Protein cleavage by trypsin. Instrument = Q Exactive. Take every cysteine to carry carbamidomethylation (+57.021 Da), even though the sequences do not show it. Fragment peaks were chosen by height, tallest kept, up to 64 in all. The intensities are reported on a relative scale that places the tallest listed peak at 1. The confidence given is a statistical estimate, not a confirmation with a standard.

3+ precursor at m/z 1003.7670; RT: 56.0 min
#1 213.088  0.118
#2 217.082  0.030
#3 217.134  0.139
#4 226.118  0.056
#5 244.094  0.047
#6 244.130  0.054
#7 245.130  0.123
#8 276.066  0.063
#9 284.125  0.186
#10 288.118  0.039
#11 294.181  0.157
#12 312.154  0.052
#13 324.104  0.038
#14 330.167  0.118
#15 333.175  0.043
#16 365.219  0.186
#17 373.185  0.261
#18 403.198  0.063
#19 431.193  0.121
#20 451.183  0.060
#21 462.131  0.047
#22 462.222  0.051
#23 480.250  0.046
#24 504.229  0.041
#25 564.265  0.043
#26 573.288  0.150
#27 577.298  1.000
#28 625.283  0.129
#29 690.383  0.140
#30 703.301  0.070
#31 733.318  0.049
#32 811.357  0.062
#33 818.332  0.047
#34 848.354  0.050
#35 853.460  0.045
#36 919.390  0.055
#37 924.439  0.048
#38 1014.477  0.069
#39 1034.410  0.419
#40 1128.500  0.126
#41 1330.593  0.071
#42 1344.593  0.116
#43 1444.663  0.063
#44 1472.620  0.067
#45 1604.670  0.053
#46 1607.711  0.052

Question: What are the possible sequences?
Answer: TDDKICDADPFQMENTDCYLPDAFK (99%)

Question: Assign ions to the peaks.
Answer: 577.298 (y5); 1034.410 (b9); 373.185 (int. PFQ); 284.125 (int. ADP); 365.219 (y3); 294.181 (y2); 573.288 (b5); 690.383 (y6); 217.134 (int. PF-CO); 1128.500 (y9); 245.130 (int. PF); 431.193 (int. ADPF); 213.088 (int. DP); 276.066 (int. CD); 919.390 (b8); 244.130 (int. DK); 733.318 (b6); 462.131 (int. CDAD); 244.094 (int. EN); 480.250 (y4); 504.229 (int. PFQM); 324.104 (int. CY); 217.082 (b2)

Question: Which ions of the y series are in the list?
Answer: y2, y3, y4, y5, y6 and y9.

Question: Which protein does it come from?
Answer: Adhesion G protein-coupled receptor L2 (Adgrl2, Q8JZZ7), residues 67 to 91.

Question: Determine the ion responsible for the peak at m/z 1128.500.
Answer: The ion observed at m/z 1128.500 is y9. It represents the last 9 residues (DCYLPDAFK), charge 1+.

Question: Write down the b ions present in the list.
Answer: b2, b5, b6, b8 and b9.